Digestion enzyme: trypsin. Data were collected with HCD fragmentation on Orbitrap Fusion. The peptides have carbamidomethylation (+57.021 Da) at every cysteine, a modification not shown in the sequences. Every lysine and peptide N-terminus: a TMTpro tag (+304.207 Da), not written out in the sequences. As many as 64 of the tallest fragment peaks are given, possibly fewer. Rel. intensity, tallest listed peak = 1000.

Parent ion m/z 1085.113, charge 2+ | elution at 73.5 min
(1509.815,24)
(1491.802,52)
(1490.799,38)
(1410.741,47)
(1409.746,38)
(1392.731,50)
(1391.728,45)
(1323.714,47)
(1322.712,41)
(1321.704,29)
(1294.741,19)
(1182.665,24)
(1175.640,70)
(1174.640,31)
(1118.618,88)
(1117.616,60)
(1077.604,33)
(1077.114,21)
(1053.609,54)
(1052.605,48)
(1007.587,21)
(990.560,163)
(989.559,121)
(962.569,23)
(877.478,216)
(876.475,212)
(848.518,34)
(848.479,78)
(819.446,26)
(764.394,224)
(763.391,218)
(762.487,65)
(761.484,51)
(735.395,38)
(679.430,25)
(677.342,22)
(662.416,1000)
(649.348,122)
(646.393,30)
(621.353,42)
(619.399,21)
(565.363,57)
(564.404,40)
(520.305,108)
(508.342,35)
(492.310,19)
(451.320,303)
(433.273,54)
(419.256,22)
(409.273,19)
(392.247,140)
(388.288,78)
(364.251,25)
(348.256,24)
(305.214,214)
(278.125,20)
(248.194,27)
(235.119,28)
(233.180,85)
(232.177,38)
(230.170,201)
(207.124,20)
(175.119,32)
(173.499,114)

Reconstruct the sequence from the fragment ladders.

The precursor at m/z 1085.113 with charge 2+ has a neutral mass of 2168.211 Da.

y series | from C-terminus | start H2O + H+ (19.018):
y1 451.320: +432.302 = K(+304.21)
y2 565.363: +114.043 = N
y3 662.416: +97.053 = P
y4 761.484: +99.068 = V
y5 848.518: +87.034 = S
y7 1052.605: +204.087 = a gap that may be F + G (this step gives no order)
From the last y ion up to MH+: 1116.61 = a stretch of undetermined residues

b ladder, read from the N-terminal end, beginning with a proton (1.007):
b1 392.247: +391.240 = S with the terminal +304.21
b2 520.305: +128.058 = Q
b3 649.348: +129.043 = E
b4 763.391: +114.043 = N
b5 876.475: +113.084 = L/I
b6 989.559: +113.084 = L/I
b7 1117.616: +128.057 = Q
b8 1174.640: +57.024 = G
b9 1321.704: +147.064 = F

The matched sequence, SQENILQGFSVPNK, has a theoretical mass of 2168.209 Da. The masses do not tell L from I, so that choice is not read from the ladders.

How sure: secure
Ion assignments: intact tag = 305.21, a1 = 364.25, b1 = 392.25, y1 = 451.32, a2 = 492.31, b2 = 520.31, y2 = 565.36, a3 = 621.35, b3 = 649.35, y3 = 662.42, a4 = 735.40, y4 = 761.48, b4 = 763.39, a5 = 848.48, y5 = 848.52, b5 = 876.48, b5 13C = 877.48, b6 = 989.56, y7 = 1052.61, y7 13C = 1053.61, b7 = 1117.62, b8 = 1174.64, b9 = 1321.70, b9 13C = 1322.71, b9 13C2 = 1323.71